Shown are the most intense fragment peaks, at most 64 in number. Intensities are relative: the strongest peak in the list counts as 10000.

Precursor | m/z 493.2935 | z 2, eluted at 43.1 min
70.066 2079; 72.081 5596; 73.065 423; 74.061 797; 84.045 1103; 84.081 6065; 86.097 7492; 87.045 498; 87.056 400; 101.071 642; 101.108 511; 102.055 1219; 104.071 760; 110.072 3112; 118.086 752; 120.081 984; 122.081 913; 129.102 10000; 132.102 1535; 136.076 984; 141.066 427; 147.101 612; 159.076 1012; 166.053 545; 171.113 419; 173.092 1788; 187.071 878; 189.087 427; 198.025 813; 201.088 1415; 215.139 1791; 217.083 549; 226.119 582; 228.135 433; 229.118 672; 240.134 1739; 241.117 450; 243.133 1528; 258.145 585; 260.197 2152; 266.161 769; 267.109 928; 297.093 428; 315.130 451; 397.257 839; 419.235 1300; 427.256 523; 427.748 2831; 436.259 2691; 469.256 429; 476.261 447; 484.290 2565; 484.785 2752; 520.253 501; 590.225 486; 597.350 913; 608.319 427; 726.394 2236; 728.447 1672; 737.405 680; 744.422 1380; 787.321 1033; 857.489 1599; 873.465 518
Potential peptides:
  KEFALHKL	confident, 99%
Mods: none | Precursor mass error: -3.2 ppm | Explained intensity: 46% | Bond coverage: 5 of 7 | Protein: 26S proteasome non-ATPase regulatory subunit 1 (PSMD1, Q99460) | Location: 20-27 | Protein's organism: Homo sapiens | Precursor neutral mass: 984.572 Da
Assigned peaks: Imm-E-H2O = 84.05, Imm-K-NH3 = 84.08, Imm-L/I = 86.10, a1 = 101.11, Imm-E = 102.06, Imm-H = 110.07, Imm-F = 120.08, y1 = 132.10, b2-H2O = 240.13, b2-NH3 = 241.12, b2 = 258.15, y2 = 260.20, y3 = 397.26, b7-NH3++ = 419.24, b7++ = 427.75, internal FALH = 469.26, p-H2O++ = 484.29, p-NH3++ = 484.79, b6 = 726.39, y6 = 728.45, y7 = 857.49

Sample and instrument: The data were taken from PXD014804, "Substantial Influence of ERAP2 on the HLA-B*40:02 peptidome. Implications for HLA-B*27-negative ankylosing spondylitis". The sample under study is from Homo sapiens. Sample preparation did not include digestion with a protease. For these measurements the instrument was Q Exactive and fragmentation was done by HCD.